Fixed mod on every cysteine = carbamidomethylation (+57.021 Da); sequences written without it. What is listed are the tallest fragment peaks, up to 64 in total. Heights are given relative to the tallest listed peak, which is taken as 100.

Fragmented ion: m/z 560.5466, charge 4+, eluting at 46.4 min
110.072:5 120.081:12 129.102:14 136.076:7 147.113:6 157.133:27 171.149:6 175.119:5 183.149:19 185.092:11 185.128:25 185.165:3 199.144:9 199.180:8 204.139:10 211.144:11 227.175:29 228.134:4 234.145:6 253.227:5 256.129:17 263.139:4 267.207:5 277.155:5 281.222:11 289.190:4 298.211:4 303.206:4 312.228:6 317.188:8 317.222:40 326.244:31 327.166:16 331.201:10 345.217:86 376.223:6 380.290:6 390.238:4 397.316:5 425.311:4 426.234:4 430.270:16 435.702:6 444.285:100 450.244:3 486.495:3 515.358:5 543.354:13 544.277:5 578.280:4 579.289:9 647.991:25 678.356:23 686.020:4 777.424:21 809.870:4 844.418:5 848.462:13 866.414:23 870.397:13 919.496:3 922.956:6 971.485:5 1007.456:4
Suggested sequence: ALLPILQW[+31.9898]HKHPNDYFSK 85% / other 15%
Formula: C106H155N27O27; Precursor mass error: -0.6 ppm; Bond coverage: 10 of 17; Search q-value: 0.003; From protein: [Pyruvate dehydrogenase [acetyl-transferring]]-phosphatase 1, mitochondrial (PDP1, Q9P0J1)
Explained peaks: 157.133 = a2 | 647.991 = y15^3 | 185.128 = b2 | 866.414 = y13^2 | 129.102 = y1-18 | 870.397 = y7 | 120.081 = immonium F | 136.076 = immonium Y | 435.702 = y7^2 | 234.145 = y2 | 922.956 = y14^2 | 147.113 = y1 | 110.072 = immonium H | 544.277 = y4 | 971.485 = y15^2 | 1007.456 = y8 | 298.211 = b3 | 809.870 = y12^2

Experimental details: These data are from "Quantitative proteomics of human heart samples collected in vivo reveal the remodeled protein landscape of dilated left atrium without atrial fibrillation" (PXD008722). Organism of origin: Homo sapiens. Conditions of this sample: material: right atrium biopsy; clinical group: mitral valve regurgitation; fraction: 7. The proteins were cleaved with trypsin. The measurements used Q Exactive as the mass spectrometer and HCD for fragmentation.